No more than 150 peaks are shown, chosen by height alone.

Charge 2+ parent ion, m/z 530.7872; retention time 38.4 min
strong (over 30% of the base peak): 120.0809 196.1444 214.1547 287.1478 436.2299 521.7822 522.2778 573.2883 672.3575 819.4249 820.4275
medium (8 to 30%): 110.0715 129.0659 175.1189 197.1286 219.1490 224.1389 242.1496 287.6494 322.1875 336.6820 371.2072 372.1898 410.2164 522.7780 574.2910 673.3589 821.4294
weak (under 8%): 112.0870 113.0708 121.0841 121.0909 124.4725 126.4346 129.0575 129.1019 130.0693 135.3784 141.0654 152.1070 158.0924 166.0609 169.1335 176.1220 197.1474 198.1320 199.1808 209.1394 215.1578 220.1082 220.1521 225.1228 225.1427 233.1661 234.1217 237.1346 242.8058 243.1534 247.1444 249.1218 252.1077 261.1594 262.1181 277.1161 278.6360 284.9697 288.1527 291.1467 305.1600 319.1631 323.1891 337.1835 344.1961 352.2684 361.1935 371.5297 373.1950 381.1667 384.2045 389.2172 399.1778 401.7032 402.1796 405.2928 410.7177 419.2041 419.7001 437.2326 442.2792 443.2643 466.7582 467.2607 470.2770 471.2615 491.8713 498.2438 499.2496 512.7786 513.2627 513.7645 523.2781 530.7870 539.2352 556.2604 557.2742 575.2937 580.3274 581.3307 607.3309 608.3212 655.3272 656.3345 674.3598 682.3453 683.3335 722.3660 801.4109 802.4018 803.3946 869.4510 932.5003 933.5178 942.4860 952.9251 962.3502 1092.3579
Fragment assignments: 175.1189 y1; 322.1875 y2; 436.2299 y3; 573.2883 y4; 287.1478 y4++; 672.3575 y5; 336.6820 y5++; 819.4249 y6; 410.2164 y6++; 932.5003 y7; 466.7582 y7++; 242.1496 b2; 389.2172 b3; 158.0924 y1-NH3; 305.1600 y2-NH3; 419.2041 y3-NH3; 556.2604 y4-NH3; 278.6360 y4-NH3++; 655.3272 y5-NH3; 802.4018 y6-NH3; 401.7032 y6-NH3++; 224.1389 b2-H2O; 225.1228 b2-NH3; 371.2072 b3-H2O; 372.1898 b3-NH3; 470.2770 b4-H2O; 471.2615 b4-NH3; 607.3309 b5-H2O; 608.3212 b5-NH3; 722.3660 b6-NH3; 361.1935 b6-H2O++; 214.1547 a2; 521.7822 precursor-H2O++; 522.2778 precursor-NH3++; 530.7870 precursor++; 209.1394 internal-VH-CO; 219.1490 internal-FV-CO; 233.1661 internal-IF-CO; 234.1217 internal-NF-CO; 237.1346 internal-VH; 247.1444 internal-FV; 252.1077 internal-HN; 261.1594 internal-IF; 262.1181 internal-NF; 384.2045 internal-FVH; 399.1778 internal-HNF; 498.2438 internal-FVHN; 110.0715 Imm-H; 112.0870 Imm-R-NH3; 120.0809 Imm-F; 121.0841 Imm-F 13C; 176.1220 y1 13C; 215.1578 a2 13C; 220.1521 internal-FV-CO 13C; 225.1427 b2-H2O 13C; 243.1534 b2 13C; 287.6494 y4++ 13C; 288.1527 y4++ 13C2; 323.1891 y2 13C; 337.1835 y5++ 13C; 373.1950 b3-NH3 13C; 410.7177 y6++ 13C; 437.2326 y3 13C; 467.2607 y7++ 13C; 499.2496 internal-FVHN 13C; 522.7780 precursor-NH3++ 13C; 523.2781 precursor-NH3++ 13C2; 574.2910 y4 13C; 575.2937 y4 13C2; 673.3589 y5 13C; 674.3598 y5 13C2; 820.4275 y6 13C; 821.4294 y6 13C2
Top hit: QIFVHNFR
Conf.: confident
Modifications: none
Elemental formula: C50H73N15O11
Monoisotopic mass: 1059.5614 Da
Mass error: -1.5 ppm
Bonds covered: 7 of 7
Protein match: Melanoma-associated antigen E1 (MAGEE1, Q9HCI5)
Species: Homo sapiens
Order not shown by the fragments: none

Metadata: Organism(s): Homo sapiens. Protein cleavage by trypsin. Fragmentation technique: HCD.